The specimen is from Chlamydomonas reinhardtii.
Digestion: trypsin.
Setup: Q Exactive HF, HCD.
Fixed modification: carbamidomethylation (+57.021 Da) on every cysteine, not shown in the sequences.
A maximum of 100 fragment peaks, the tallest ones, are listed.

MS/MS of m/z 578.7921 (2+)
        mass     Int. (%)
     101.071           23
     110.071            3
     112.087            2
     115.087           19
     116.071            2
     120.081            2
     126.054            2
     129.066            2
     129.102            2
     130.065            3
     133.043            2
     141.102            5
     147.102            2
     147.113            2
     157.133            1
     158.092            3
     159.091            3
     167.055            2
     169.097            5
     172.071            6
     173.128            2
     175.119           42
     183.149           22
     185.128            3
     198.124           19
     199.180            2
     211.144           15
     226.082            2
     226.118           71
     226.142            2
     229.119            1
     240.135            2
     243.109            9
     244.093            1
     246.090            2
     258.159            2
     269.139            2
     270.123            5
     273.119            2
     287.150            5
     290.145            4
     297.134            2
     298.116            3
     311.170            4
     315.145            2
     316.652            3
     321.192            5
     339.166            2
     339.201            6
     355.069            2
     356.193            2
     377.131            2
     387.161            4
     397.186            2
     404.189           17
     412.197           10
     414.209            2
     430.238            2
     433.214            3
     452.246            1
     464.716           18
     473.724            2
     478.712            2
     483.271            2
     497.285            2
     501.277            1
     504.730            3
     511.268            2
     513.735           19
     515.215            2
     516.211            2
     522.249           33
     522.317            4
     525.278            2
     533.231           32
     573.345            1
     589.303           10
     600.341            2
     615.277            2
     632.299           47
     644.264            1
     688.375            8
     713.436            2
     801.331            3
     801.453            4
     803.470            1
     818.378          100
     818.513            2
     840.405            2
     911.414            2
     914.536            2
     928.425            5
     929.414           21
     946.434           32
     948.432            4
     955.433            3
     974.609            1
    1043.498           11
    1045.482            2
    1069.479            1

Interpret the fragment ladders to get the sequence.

Charge 2+ and m/z 578.7921 put the neutral mass of the precursor at 1155.570 Da.

The y series goes from the C-terminus, and its starting value is water plus a proton (19.018):
y1 175.119: +156.101 = R
y2 290.145: +115.026 = D
y3 404.189: +114.044 = N
y4 533.231: +129.042 = E
y5 632.299: +99.068 = V
y6 818.378: +186.079 = W
y7 946.434: +128.056 = Q
y8 1043.498: +97.064 = P
Delta mass, final y ion to intact peptide (MH+): 113.08 = L/I

Start at 1.007 (a proton) and follow the b series from the N-terminus:
b2 211.144: +210.137 = a gap, perhaps L/I + P
b3 339.201: +128.057 = Q
b4 525.278: +186.077 = W

The peptide comes out as LPQWVENDR, calculated mass 1155.567 Da. These steps cannot tell L from I.

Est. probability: 0.99
Peaks accounted for: 101.07 imm(Q), 112.09 imm(R-NH3), 158.09 y_1-NH3, 159.09 imm(W), 175.12 y_1, 183.15 a_2, 198.12 internal PQ-CO, 211.14 b_2, 226.08 internal EN-H2O, 226.12 internal PQ, 229.12 internal VE, 244.09 internal EN, 273.12 y_2-NH3, 287.15 internal QW-CO, 290.15 y_2, 315.15 internal QW, 316.65 y_5++, 321.19 b_3-H2O, 339.20 b_3, 387.16 y_3-NH3, 404.19 y_3, 412.20 internal PQW, 464.72 y_7-H2O++, 473.72 y_7++, 497.29 a_4, 511.27 internal PQWV, 513.74 y_8-NH3++, 515.22 y_4-H2O, 522.25 y_8++, 525.28 b_4, 533.23 y_4, 615.28 y_5-NH3, 632.30 y_5, 818.38 y_6, 928.43 y_7-H2O, 929.41 y_7-NH3, 946.43 y_7, 1043.50 y_8